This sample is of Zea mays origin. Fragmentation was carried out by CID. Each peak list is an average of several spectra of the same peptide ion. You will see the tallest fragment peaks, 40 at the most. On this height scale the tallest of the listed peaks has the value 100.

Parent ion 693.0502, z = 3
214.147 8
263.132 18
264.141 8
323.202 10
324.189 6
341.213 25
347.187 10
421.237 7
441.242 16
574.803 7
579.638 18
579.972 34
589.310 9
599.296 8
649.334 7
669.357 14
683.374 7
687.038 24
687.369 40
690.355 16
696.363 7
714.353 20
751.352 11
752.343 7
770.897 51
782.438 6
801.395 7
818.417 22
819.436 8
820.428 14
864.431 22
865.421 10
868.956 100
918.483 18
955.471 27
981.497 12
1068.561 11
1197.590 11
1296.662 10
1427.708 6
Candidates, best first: {"QLVPVIMVELHQTLEAEK": "99%"}
Modifications: none; Formula: C93H157N23O28S; Cleavages seen: 13 of 17
What each peak is:
214.147 8 a2+
263.132 18 ?
264.141 8 ?
323.202 10 b3-H2O+
324.189 6 b3-NH3+
341.213 25 b3+
347.187 10 y3+
421.237 7 b4-NH3+
441.242 16 int PVIM
574.803 7 ?
579.638 18 y15+++
579.972 34 y15+++ 13C
589.310 9 y5+
599.296 8 y10++
649.334 7 ?
669.357 14 int PVIMVE
683.374 7 ?
687.038 24 parent-H2O+++
687.369 40 parent-NH3+++
690.355 16 y6+
696.363 7 ?
714.353 20 y12++
751.352 11 ?
752.343 7 ?
770.897 51 y13++
782.438 6 ?
801.395 7 y7-NH3+
818.417 22 y7+
819.436 8 ?
820.428 14 y14++
864.431 22 ?
865.421 10 ?
868.956 100 y15++
918.483 18 y16++
955.471 27 y8+
981.497 12 ?
1068.561 11 y9+
1197.590 11 y10+
1296.662 10 y11+
1427.708 6 y12+